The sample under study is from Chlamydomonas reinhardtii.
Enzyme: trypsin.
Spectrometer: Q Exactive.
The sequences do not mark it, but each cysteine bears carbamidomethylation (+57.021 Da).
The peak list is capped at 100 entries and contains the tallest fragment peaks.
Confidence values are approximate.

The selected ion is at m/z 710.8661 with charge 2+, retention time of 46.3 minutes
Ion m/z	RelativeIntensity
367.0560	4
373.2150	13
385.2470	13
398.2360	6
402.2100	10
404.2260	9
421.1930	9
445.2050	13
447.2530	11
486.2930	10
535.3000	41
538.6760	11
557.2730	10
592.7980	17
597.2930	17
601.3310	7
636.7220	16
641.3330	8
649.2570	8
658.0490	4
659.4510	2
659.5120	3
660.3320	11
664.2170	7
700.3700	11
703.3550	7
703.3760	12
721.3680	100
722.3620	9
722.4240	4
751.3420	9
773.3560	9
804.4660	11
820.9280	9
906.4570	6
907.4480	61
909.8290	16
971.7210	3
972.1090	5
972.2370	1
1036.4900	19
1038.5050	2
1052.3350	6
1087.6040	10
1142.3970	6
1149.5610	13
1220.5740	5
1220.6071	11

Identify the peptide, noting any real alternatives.
  SLALEWGEFNVR, probability 99%

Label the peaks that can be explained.
721.3680 is y6, 907.4480 is y7, 535.3000 is y4, 1036.4900 is y8, 1149.5610 is y9, 385.2470 is b4, 700.3700 is b6, 1220.6071 is y10, 703.3550 is y6-H2O

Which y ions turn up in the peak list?
y4, y6, y7, y8, y9 and y10.

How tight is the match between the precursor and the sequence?
Computed m/z 710.8646, giving +2.1 ppm error.

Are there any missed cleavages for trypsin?
Zero missed sites.